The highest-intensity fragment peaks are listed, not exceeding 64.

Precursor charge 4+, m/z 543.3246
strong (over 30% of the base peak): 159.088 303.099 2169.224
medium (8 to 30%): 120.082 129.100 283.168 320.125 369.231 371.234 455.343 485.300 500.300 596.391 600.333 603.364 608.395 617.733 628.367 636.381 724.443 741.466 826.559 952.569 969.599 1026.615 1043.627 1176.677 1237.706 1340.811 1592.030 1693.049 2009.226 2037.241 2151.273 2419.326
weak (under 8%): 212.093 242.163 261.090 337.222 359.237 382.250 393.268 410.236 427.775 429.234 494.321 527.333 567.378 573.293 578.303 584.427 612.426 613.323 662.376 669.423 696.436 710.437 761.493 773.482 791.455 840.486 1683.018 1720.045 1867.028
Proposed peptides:
1. KIRTIELDGKTIKLQIWD: high, 90%
Calculated monoisotopic mass: 2169.2521 Da; Error: +7.9 ppm; Explained intensity: 33%; Bond coverage: 8 of 17; Order not shown by the fragments: K1-I5, K10-T11, I12-I16
Fragment annotation:
y2 320.125
b6(2+) 371.234
b7(2+) 427.775
b8(2+) 485.300
y8-NH3(2+) 500.300
a5 584.427
b5 612.426
b16(3+) 617.733
b11(2+) 628.367
b6-NH3 724.443
b6 741.466
b8-NH3 952.569
b8 969.599
b9 1026.615
b11-H2O 1237.706
b14-H2O 1592.030
b15-H2O 1720.045
a17 2009.226
b17 2037.241

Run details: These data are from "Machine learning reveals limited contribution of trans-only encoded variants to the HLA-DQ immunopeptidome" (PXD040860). Source species: Homo sapiens. Sample conditions: run type: fraction series; strain: IHW09023; material: HLA-homozygous B lymphoblastoid cells; medium: RPMI with 15% fetal bovine serum and sodium pyruvate; extract: HLA-DQ-bound peptides (SPVL3 antibody affinity eluate); fraction: RP-HPLC fraction 23. Measurement was carried out with no protease digestion. Instrument for these spectra: TripleTOF 5600.